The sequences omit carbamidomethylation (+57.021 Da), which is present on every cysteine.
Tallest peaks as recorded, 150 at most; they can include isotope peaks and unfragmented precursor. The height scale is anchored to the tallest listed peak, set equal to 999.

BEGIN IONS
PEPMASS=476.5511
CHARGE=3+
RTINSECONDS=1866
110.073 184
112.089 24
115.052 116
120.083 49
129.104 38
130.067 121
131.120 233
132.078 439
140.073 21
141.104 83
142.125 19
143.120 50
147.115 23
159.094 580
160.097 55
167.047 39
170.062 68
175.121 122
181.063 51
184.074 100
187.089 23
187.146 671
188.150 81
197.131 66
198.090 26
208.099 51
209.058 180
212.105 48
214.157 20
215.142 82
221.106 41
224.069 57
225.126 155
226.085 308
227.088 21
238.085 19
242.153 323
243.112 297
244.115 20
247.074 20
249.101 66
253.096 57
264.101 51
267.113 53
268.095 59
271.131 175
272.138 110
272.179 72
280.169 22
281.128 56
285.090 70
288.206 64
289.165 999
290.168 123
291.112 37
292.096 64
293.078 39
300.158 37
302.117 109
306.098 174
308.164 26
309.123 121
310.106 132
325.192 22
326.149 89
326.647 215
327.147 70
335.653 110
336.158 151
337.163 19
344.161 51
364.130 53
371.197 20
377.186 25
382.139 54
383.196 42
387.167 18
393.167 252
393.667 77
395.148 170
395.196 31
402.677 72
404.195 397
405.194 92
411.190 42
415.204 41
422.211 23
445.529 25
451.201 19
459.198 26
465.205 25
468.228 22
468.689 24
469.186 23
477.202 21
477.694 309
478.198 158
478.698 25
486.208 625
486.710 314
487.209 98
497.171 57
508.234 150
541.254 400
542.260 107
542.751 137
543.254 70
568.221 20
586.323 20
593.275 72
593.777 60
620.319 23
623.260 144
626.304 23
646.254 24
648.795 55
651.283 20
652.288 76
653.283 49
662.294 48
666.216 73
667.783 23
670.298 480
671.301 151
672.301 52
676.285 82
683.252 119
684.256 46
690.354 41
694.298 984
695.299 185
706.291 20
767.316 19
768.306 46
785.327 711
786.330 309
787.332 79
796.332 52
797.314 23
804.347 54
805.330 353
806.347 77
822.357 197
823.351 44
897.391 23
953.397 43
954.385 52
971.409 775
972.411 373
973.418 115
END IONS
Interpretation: NQTIWDEHDNR
P(correct): 0.99
Lower-ranked matches: none
Error: +6.2 ppm
Order not shown by the fragments: N1-Q2
Identified fragments: 175.121 [y1]; 289.165 [y2]; 404.195 [y3]; 541.254 [y4]; 271.131 [y4++]; 670.298 [y5]; 335.653 [y5++]; 785.327 [y6]; 393.167 [y6++]; 971.409 [y7]; 486.208 [y7++]; 542.751 [y8++]; 593.275 [y9++]; 243.112 [b2]; 344.161 [b3]; 272.138 [y2-NH3]; 387.167 [y3-NH3]; 652.288 [y5-H2O]; 326.647 [y5-H2O++]; 767.316 [y6-H2O]; 768.306 [y6-NH3]; 953.397 [y7-H2O]; 954.385 [y7-NH3]; 648.795 [y10-NH3++]; 226.085 [b2-NH3]; 326.149 [b3-H2O]; 626.304 [b5-NH3]; 187.146 [int. TI-CO]; 197.131 [int. TI-H2O]; 215.142 [int. TI]; 249.101 [int. EH-H2O]; 253.096 [int. HD]; 267.113 [int. EH]; 302.117 [int. WD]; 364.130 [int. DEH-H2O]; 382.139 [int. DEH]; 415.204 [int. IWD]; 497.171 [int. DEHD]; 568.221 [int. WDEH]; 110.073 [imm(H)]; 112.089 [imm(R-NH3)]; 159.094 [imm(W)]; 160.097 [imm(W) 13C]; 188.150 [int. TI-CO 13C]; 227.088 [b2-NH3 13C]; 244.115 [b2 13C]; 290.168 [y2 13C]; 327.147 [y5-H2O++ 13C]; 393.667 [y6++ 13C]; 405.194 [y3 13C]; 486.710 [y7++ 13C]; 487.209 [y7++ 13C2]; 542.260 [y4 13C]; 543.254 [y8++ 13C]; 593.777 [y9++ 13C]; 671.301 [y5 13C]; 672.301 [y5 13C2]; 786.330 [y6 13C]; 787.332 [y6 13C2]; 972.411 [y7 13C]; 973.418 [y7 13C2]

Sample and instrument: The sample is from Homo sapiens. Dissociation method: HCD.